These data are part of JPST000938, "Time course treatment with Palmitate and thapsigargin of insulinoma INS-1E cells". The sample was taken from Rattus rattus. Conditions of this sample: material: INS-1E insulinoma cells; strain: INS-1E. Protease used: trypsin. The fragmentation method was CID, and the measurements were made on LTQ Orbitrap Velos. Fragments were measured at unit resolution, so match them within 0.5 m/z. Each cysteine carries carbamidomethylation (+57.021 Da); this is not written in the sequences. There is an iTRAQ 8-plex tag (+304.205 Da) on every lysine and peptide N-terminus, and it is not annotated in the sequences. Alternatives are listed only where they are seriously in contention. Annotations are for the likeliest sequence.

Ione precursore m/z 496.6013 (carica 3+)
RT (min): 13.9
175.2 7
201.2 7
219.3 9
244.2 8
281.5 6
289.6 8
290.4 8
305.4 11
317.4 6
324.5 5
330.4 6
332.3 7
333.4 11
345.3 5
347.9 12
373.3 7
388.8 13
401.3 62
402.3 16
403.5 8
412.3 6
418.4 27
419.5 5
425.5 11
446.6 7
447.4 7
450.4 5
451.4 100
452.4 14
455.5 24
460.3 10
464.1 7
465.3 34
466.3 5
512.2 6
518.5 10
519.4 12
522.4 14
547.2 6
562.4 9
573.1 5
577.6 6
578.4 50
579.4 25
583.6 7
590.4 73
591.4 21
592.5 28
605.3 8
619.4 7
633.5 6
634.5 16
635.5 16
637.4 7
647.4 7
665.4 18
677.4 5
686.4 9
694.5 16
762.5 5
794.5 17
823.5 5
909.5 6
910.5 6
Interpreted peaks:
| m/z | ion |
|---|---|
| 451.4 | y1 |
| 579.4 | y2 |
| 694.5 | y3 |
| 347.9 | y3 2+ |
| 823.5 | y4 |
| 412.3 | y4 2+ |
| 910.5 | y5 |
| 465.3 | b1 |
| 578.4 | b2 |
| 665.4 | b3 |
| 333.4 | b3 2+ |
| 794.5 | b4 |
| 909.5 | b5 |
| 519.4 | b6 2+ |
| 562.4 | y2-NH3 |
| 677.4 | y3-NH3 |
| 647.4 | b3-H2O |
| 388.8 | b4-H2O 2+ |
| 637.4 | a3 |
| 455.5 | b5 2+ or y5 2+ |
| 452.4 | y1 isotope |
| 466.3 | b1 isotope |
Possible sequences:
- CISEDQK, probability 0.99
Mass error: -6.1 ppm | Share of listed intensity explained: 44% | Cleavages seen: 6 of 6 | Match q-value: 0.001 | Source protein: Cell growth-regulating nucleolar protein (Lyar, Q6AYK5) | Residues: 51-57 | Neutral mass: 1486.782 Da | Order taken from the database: none